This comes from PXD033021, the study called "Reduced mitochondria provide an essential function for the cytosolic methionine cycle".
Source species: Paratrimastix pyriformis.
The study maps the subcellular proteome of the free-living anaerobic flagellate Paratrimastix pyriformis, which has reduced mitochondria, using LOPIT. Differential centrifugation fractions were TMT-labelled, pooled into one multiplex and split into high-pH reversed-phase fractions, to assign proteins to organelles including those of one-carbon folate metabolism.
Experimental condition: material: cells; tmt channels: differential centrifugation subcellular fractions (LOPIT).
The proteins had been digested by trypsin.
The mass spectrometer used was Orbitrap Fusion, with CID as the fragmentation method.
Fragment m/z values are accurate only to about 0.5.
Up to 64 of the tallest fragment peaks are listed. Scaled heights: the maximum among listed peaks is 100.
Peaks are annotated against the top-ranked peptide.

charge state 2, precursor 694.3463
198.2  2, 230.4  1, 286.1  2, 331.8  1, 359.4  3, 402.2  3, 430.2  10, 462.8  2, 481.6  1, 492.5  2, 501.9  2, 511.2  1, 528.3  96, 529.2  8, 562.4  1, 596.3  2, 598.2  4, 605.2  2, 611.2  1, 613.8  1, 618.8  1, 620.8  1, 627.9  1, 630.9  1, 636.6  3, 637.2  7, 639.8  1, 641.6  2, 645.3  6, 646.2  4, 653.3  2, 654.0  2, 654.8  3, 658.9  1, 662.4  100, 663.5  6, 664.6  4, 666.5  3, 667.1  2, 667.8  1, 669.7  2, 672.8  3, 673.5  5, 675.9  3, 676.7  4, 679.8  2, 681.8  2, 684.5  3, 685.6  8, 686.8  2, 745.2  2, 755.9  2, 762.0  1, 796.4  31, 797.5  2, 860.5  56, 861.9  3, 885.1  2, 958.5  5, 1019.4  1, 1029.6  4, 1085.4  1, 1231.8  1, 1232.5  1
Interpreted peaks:
528.3  y4+
958.5  y8+
1029.6  y9+ +A
359.4  b1+ +[TMT6plex]-E
430.2  b2+ +A
598.2  b4+ +PA
860.5  b6+ +M[Oxidation]D
402.2  a2+
685.6  prec-H2O++
529.2  y4+ M+1
Peptide: [TMT6plex]-EAPAM[Oxidation]DPQQR
P(correct): 0.99
Could also be: none close
Calculated monoisotopic mass: 1386.6765 Da
Mass error: +1.1 ppm
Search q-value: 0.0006
Species: Paratrimastix pyriformis
Stretches of unproven order: P3-A4, M5-D6, P7-R10